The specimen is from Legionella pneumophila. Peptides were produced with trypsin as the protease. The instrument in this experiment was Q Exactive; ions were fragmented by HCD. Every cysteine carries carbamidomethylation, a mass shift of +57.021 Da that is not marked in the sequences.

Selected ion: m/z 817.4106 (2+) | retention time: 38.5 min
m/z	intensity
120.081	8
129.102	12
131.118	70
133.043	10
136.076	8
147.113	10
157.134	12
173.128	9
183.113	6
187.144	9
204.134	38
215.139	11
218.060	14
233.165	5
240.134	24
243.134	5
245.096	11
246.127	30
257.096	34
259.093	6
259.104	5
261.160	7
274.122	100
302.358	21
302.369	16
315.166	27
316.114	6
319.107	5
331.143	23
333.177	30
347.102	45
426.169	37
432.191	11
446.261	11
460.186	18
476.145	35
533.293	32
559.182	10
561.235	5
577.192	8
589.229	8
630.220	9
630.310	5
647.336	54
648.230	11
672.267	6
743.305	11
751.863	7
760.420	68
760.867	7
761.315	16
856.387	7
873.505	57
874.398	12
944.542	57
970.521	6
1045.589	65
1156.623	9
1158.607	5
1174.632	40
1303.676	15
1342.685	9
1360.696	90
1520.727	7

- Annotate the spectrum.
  [(147.113, "y1 +K"), (204.134, "y2 +G"), (333.177, "y3 +E"), (446.261, "y4 +I"), (533.293, "y5 +S"), (647.336, "y6 +N"), (760.420, "y7 +L"), (873.505, "y8 +L"), (944.542, "y9 +A"), (1045.589, "y10 +T"), (1174.632, "y11 +E"), (1303.676, "y12 +E"), (1360.696, "y13 +G"), (1520.727, "y14 +C"), (760.867, "y14++"), (274.122, "b2 +IC"), (331.143, "b3 +G"), (460.186, "b4 +E"), (589.229, "b5 +E"), (761.315, "b7 +TA"), (874.398, "b8 +L"), (129.102, "y1-H2O"), (315.166, "y3-H2O"), (630.310, "y6-NH3"), (1156.623, "y11-H2O"), (1342.685, "y13-H2O"), (751.863, "y14-H2O++"), (672.267, "b6-H2O"), (743.305, "b7-H2O"), (856.387, "b8-H2O"), (246.127, "a2"), (432.191, "a4"), (561.235, "a5"), (215.139, "int. IE-CO"), (218.060, "int. CG"), (243.134, "int. IE"), (259.093, "int. EE"), (316.114, "int. GEE"), (347.102, "int. CGE"), (476.145, "int. CGEE"), (133.043, "immonium C(cam)")]

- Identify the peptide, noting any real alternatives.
  ICGEETALLNSIEGK
Certainty: near certain

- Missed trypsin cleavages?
  The peptide contains none.

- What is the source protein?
  NADH-quinone oxidoreductase subunit F (nuoF, A0AAN5PGK9), residues 176 to 190; it is shared, with other genes numbering 1.

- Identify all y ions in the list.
  y1, y2, y3, y4, y5, y6, y7, y8, y9, y10, y11, y12, y13 and y14.

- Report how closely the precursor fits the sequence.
  Since the calculated m/z is 817.4087, the error works out to +2.3 ppm.